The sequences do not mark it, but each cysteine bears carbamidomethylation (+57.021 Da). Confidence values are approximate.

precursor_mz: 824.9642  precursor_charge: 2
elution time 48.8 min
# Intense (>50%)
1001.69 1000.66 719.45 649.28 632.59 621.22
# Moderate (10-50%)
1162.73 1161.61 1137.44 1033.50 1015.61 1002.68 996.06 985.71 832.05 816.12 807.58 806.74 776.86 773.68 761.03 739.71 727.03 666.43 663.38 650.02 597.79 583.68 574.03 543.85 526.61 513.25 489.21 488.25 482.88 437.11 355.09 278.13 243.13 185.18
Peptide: VLGNAGHPSSLKPIMK
Estimated probability: 90%
Modifications: none | Formula: C73H125N21O20S | Calculated monoisotopic mass: 1647.9130 Da | Cleavages seen: 5 of 15 | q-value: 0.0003 | Protein match: Vitellogenin 2 (vtg2, Q1MTC4) | Precursor neutral mass: 1647.914 Da | Order taken from the database: V1-A5, G6-H7, P8-L11, P13-I14, M15-K16
What each peak is:
185.18	a2
278.13	y2
437.11	b5-H2O
488.25	y4
597.79	y11^2+
649.28	b7
816.12	precursor-H2O^2+
1000.66	y9
1033.50	b11
1161.61	b12

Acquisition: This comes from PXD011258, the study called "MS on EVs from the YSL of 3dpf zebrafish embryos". Derived from Danio rerio. Recorded for this sample: material: extracellular vesicles. The protease used was trypsin. Peptides were fragmented with HCD and the spectra were recorded on LTQ Orbitrap. Fragment tolerance: 0.5 m/z.